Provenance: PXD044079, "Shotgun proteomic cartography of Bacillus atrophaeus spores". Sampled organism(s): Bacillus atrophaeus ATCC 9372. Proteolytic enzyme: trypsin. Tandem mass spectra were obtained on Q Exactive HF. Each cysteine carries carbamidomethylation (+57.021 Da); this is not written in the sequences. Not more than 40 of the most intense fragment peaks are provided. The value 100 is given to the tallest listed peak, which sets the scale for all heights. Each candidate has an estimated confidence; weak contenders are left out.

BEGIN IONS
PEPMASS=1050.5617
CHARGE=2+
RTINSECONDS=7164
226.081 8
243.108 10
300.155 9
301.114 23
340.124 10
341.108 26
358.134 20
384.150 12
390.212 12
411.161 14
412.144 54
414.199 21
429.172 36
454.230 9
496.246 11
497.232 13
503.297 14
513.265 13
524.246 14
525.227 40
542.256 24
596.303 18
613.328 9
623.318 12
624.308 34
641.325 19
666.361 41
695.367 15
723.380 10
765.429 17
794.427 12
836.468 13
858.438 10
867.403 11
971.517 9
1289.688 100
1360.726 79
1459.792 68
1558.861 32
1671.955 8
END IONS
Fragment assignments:
390.212 → y3
503.297 → y4
666.361 → y5
765.429 → y6
836.468 → y7
1289.688 → y11
1360.726 → y12
1459.792 → y13
1558.861 → y14
1671.955 → y15
243.108 → b2
358.134 → b3
429.172 → b4
542.256 → b5
641.325 → b6
226.081 → b2-NH3
340.124 → b3-H2O
341.108 → b3-NH3
411.161 → b4-H2O
412.144 → b4-NH3
524.246 → b5-H2O
525.227 → b5-NH3
623.318 → b6-H2O
613.328 → a6
300.155 → internal DAL
301.114 → internal NDA
414.199 → internal NDAL
454.230 → internal PNEL
Assignment: QNDALVVAPNELAVYLGWK
Match probability: 0.99
Modifications: none; Calculated mass: 2099.1051 Da; Error: +1.8 ppm; Share of listed intensity explained: 82%; Bonds covered: 12 of 18; Protein: UPF0173 metal-dependent hydrolase BATR1942_12435 (BATR1942_12435, A0ABM5LZS8); Location: 63-81; Neutral mass: 2099.109 Da; Residues whose order the peaks leave open: Q1-N2, P9-L12, G17-K19